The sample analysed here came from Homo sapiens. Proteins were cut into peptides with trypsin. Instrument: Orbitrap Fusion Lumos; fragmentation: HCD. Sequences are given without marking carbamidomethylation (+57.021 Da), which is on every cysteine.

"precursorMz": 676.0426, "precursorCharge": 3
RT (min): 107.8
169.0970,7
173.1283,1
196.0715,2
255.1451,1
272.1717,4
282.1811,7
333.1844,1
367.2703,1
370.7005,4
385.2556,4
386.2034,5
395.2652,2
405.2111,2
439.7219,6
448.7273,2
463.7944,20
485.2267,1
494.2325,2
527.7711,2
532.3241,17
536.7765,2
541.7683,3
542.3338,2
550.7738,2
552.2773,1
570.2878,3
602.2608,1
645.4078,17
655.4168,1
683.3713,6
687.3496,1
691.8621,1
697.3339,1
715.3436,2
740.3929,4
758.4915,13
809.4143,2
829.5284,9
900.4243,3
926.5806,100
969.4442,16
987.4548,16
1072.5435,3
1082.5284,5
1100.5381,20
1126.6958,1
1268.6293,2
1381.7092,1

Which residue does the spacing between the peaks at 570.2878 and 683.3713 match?
The gap comes to 113.0835. The residue that fits is leucine or isoleucine (L/I), residue mass 113.0841.

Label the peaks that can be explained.
y2 (272.1717), y3 (385.2556), y4 (532.3241), y5 (645.4078), y6 (758.4915), y7 (829.5284), y8 (926.5806), y8²⁺ (463.7944), y10 (1126.6958), b3 (386.2034), b5 (570.2878), b6 (683.3713), b7 (740.3929), b7²⁺ (370.7005), b8 (900.4243), b9 (987.4548), b9²⁺ (494.2325), b10 (1100.5381), b10²⁺ (550.7738), b12 (1268.6293), b13 (1381.7092), y2-NH3 (255.1451), b5-H2O (552.2773), b6-H2O²⁺ (333.1844), b9-H2O (969.4442), b9-H2O²⁺ (485.2267), b10-H2O (1082.5284), b10-H2O²⁺ (541.7683), a10 (1072.5435), PA internal (169.0970), IPA internal (282.1811), IPAI internal (395.2652), PAILF internal (542.3338), PSLGCS internal (602.2608), PAILFL internal (655.4168)

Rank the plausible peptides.
1. KQEPSLGCSIPAILFLPR	almost certain, 99%

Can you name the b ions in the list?
b3, b5, b6, b7, b8, b9, b10, b12 and b13.

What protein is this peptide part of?
C-C motif chemokine 21 (CCL21, O00585), residues 50 to 67.

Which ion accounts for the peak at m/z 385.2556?
For m/z 385.2556, the assignment is y3: the last 3 residues (LPR), charge 1+.